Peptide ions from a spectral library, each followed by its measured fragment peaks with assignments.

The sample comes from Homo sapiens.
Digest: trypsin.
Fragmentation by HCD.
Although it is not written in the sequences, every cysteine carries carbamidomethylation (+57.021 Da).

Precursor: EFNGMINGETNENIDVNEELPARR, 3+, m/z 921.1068
x 102.056; i 7; annotation a1,
x 104.054; i 9; annotation imm(M),
x 110.072; i 9,
x 120.082; i 11; annotation imm(F),
x 172.073; i 7; annotation internal-NG,
x 175.119; i 9; annotation y1,
x 231.114; i 16,
x 245.078; i 14,
x 249.125; i 29; annotation a2,
x 259.110; i 12; annotation b2-H2O,
x 277.119; i 12; annotation b2,
x 303.114; i 14; annotation internal-NGM,
x 338.185; i 8,
x 352.199; i 10,
x 373.153; i 19; annotation b3-H2O,
x 391.163; i 6; annotation b3,
x 418.131; i 10,
x 430.174; i 64; annotation b4-H2O,
x 448.183; i 9; annotation b4,
x 468.192; i 15,
x 485.217; i 11,
x 486.204; i 9,
x 489.168; i 8,
x 492.765; i 6; annotation y8++,
x 503.227; i 16,
x 542.309; i 9; annotation y9++,
x 561.215; i 13; annotation b5-H2O,
x 562.206; i 7; annotation b5-NH3,
x 576.320; i 7,
x 579.222; i 7; annotation b5,
x 713.378; i 7; annotation y12++,
x 834.922; i 6; annotation y14++,
x 835.430; i 7; annotation y14++ iso1,
x 847.471; i 7,
x 847.716; i 13,
x 885.451; i 27; annotation y15++,
x 922.942; i 100,
x 934.972; i 9,
x 949.967; i 9; annotation y16++,
x 950.475; i 13; annotation y16++ iso1,
x 978.482; i 65; annotation y17++,
x 987.390; i 7,
x 1014.005; i 8,
x 1026.990; i 22; annotation y18-NH3++,
x 1035.504; i 100; annotation y18++,
x 1040.990; i 9,
x 1058.033; i 9,
x 1083.564; i 20,
x 1084.033; i 16,
x 1092.046; i 79; annotation y19++,
x 1097.524; i 6,
x 1129.553; i 14,
x 1157.546; i 24; annotation y20++,
x 1158.071; i 20,
x 1159.052; i 7,
x 1165.565; i 6,
x 1186.082; i 22; annotation y21++,
x 1186.577; i 36; annotation y21++ iso1,
x 1228.529; i 9,
x 1234.571; i 6; annotation y22-NH3++,
x 1243.107; i 21; annotation y22++,
x 1322.607; i 6,
x 1359.583; i 8,
x 1490.602; i 7
Confidence: secure

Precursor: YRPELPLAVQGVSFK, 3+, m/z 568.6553
x 101.072; i 6; annotation imm(Q),
x 102.056; i 8; annotation imm(E),
x 110.072; i 7,
x 115.087; i 8,
x 120.081; i 64; annotation imm(F),
x 129.102; i 46; annotation y1-H2O,
x 130.087; i 32; annotation y1-NH3,
x 133.086; i 6,
x 136.076; i 65; annotation imm(Y),
x 143.118; i 13; annotation internal-AV-CO,
x 147.102; i 10,
x 147.113; i 51; annotation y1,
x 157.134; i 32; annotation internal-LA-CO,
x 171.114; i 6; annotation internal-AV,
x 173.129; i 32,
x 183.149; i 34; annotation internal-LP-CO,
x 185.130; i 6; annotation internal-LA,
x 185.165; i 8,
x 199.180; i 7,
x 200.139; i 7; annotation internal-VQ-CO,
x 201.124; i 17,
x 211.145; i 30; annotation internal-LP,
x 215.139; i 7,
x 228.134; i 6; annotation internal-VQ,
x 233.165; i 7,
x 249.160; i 14,
x 260.196; i 5,
x 277.155; i 5; annotation y2-NH3,
x 282.182; i 8; annotation internal-PLA,
x 294.182; i 15; annotation y2,
x 295.143; i 7,
x 310.176; i 5,
x 315.166; i 7,
x 330.182; i 8; annotation b5++,
x 341.218; i 13,
x 378.706; i 61; annotation b6++,
x 381.214; i 20; annotation y3,
x 470.766; i 13; annotation b8++,
x 494.767; i 7,
x 523.309; i 8; annotation y10++,
x 537.303; i 43; annotation y5,
x 545.259; i 18,
x 546.264; i 38; annotation b4,
x 551.283; i 31,
x 594.329; i 6,
x 608.389; i 6,
x 619.304; i 8,
x 631.356; i 7; annotation a5,
x 647.351; i 7; annotation y6-H2O,
x 648.338; i 30; annotation y6-NH3,
x 658.338; i 7,
x 659.354; i 100; annotation b5,
x 665.364; i 28; annotation y6,
x 690.340; i 20,
x 706.407; i 6,
x 708.412; i 8,
x 764.427; i 36; annotation y7,
x 835.470; i 42; annotation y8,
x 869.486; i 36; annotation b7,
x 912.530; i 8; annotation a8,
x 940.524; i 43; annotation b8,
x 942.509; i 6,
x 948.555; i 8; annotation y9,
x 1077.539; i 6
Confidence: secure

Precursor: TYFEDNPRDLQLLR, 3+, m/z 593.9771
x 101.072; i 11; annotation imm(Q),
x 102.056; i 7; annotation imm(E),
x 104.054; i 3,
x 110.072; i 10,
x 119.050; i 3,
x 120.082; i 47; annotation imm(F),
x 129.103; i 18,
x 130.066; i 5,
x 130.087; i 9,
x 136.077; i 42; annotation imm(Y),
x 141.103; i 4,
x 143.119; i 6,
x 147.114; i 13,
x 157.134; i 3,
x 159.092; i 4,
x 159.114; i 3,
x 169.098; i 3,
x 169.135; i 4,
x 171.114; i 4,
x 173.130; i 8,
x 175.120; i 15; annotation y1,
x 183.113; i 3,
x 183.150; i 4,
x 185.166; i 7,
x 186.125; i 11,
x 187.145; i 4,
x 192.102; i 4,
x 193.098; i 5,
x 197.130; i 4,
x 199.182; i 5,
x 201.125; i 31; annotation internal-DL-CO,
x 207.114; i 4,
x 211.145; i 3,
x 213.161; i 4,
x 214.120; i 4,
x 215.140; i 4,
x 219.114; i 3,
x 229.119; i 13; annotation internal-DL,
x 235.108; i 4,
x 237.125; i 78; annotation a2,
x 249.124; i 3,
x 249.161; i 3,
x 261.158; i 5,
x 265.120; i 13; annotation b2,
x 283.145; i 3,
x 355.071; i 8,
x 489.292; i 3,
x 505.810; i 4; annotation y8++,
x 556.325; i 8,
x 562.833; i 14; annotation y9++,
x 596.284; i 3,
x 620.349; i 9; annotation y10++,
x 657.376; i 4,
x 684.869; i 19; annotation y11++,
x 704.376; i 7,
x 727.364; i 4,
x 730.336; i 4,
x 758.402; i 100; annotation y12++,
x 783.898; i 3,
x 839.933; i 8; annotation y13++,
x 856.419; i 4,
x 859.374; i 6,
x 912.497; i 4,
x 958.453; i 6
Confidence: secure

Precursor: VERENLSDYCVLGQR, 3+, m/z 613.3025
x 101.072; i 6; annotation imm(Q),
x 110.072; i 19,
x 115.051; i 9,
x 120.081; i 7,
x 129.066; i 8,
x 133.043; i 23; annotation imm(C(cam)),
x 136.076; i 65; annotation imm(Y),
x 175.119; i 22; annotation y1,
x 178.054; i 6,
x 181.098; i 8,
x 186.088; i 10; annotation internal-GQ,
x 189.098; i 6,
x 201.124; i 6; annotation a2,
x 210.026; i 6,
x 212.041; i 11,
x 232.112; i 7,
x 251.103; i 5,
x 257.125; i 6,
x 301.114; i 9,
x 322.188; i 8,
x 356.071; i 6,
x 357.201; i 17,
x 360.199; i 78; annotation y3,
x 366.695; i 9; annotation y6++,
x 372.152; i 5,
x 385.220; i 5; annotation b3,
x 448.227; i 6; annotation y7++,
x 450.246; i 12,
x 463.223; i 6; annotation b8-H2O++,
x 472.228; i 10; annotation b8++,
x 473.284; i 100; annotation y4,
x 509.762; i 6,
x 515.332; i 5,
x 538.766; i 6,
x 539.763; i 9,
x 549.316; i 13,
x 553.759; i 11; annotation b9++,
x 562.274; i 7,
x 572.353; i 86; annotation y5,
x 588.271; i 11,
x 628.306; i 20; annotation b5,
x 633.776; i 6; annotation b10++,
x 648.383; i 6,
x 649.387; i 10,
x 713.395; i 7; annotation a6,
x 732.384; i 68; annotation y6,
x 736.418; i 9,
x 741.391; i 19; annotation b6,
x 792.438; i 12,
x 793.440; i 25,
x 810.412; i 5; annotation b7-H2O,
x 828.422; i 13; annotation b7,
x 869.913; i 5; annotation y14++,
x 895.448; i 18; annotation y7,
x 907.466; i 11,
x 908.468; i 39,
x 943.450; i 77; annotation b8,
x 1010.475; i 19; annotation y8,
x 1093.550; i 7,
x 1097.506; i 9; annotation y9,
x 1106.513; i 30; annotation b9,
x 1175.535; i 19,
x 1266.542; i 12; annotation b10,
x 1365.616; i 8; annotation b11
Confidence: secure

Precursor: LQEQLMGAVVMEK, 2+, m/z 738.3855
x 101.071; i 14; annotation imm(Q),
x 102.055; i 14; annotation imm(E),
x 110.071; i 15,
x 120.081; i 79,
x 129.102; i 88; annotation y1-H2O,
x 130.066; i 9,
x 130.087; i 49; annotation y1-NH3,
x 131.118; i 48,
x 136.076; i 58,
x 143.118; i 37; annotation internal-AV-CO,
x 147.113; i 92; annotation y1,
x 171.113; i 29; annotation internal-AV,
x 183.149; i 15,
x 185.093; i 9,
x 185.129; i 9,
x 185.165; i 11,
x 197.129; i 40,
x 200.140; i 11,
x 201.124; i 27,
x 204.135; i 10,
x 207.113; i 12,
x 211.144; i 10,
x 214.156; i 9; annotation a2,
x 215.139; i 15,
x 217.134; i 9,
x 225.124; i 40; annotation b2-NH3,
x 242.150; i 100; annotation b2,
x 248.161; i 9,
x 258.145; i 32; annotation y2-H2O,
x 276.156; i 27; annotation y2,
x 353.181; i 11; annotation b3-H2O,
x 369.139; i 32,
x 371.194; i 31; annotation b3,
x 407.195; i 48; annotation y3,
x 472.269; i 27,
x 482.224; i 11; annotation b4-NH3,
x 484.222; i 12,
x 499.255; i 12; annotation b4,
x 506.265; i 32; annotation y4,
x 576.316; i 9,
x 593.283; i 9,
x 593.676; i 10,
x 637.857; i 11,
x 733.394; i 81; annotation y7,
x 734.385; i 29,
x 794.930; i 15,
x 823.909; i 10,
x 844.447; i 14,
x 852.938; i 26,
x 864.431; i 83; annotation y8,
x 879.964; i 14,
x 887.952; i 29,
x 888.461; i 43,
x 890.445; i 9,
x 914.963; i 9,
x 915.476; i 15,
x 923.478; i 38,
x 930.467; i 14,
x 951.444; i 9,
x 977.513; i 41; annotation y9,
x 980.020; i 26,
x 1105.566; i 11; annotation y10,
x 1106.572; i 25,
x 1234.608; i 59; annotation y11
Confidence: secure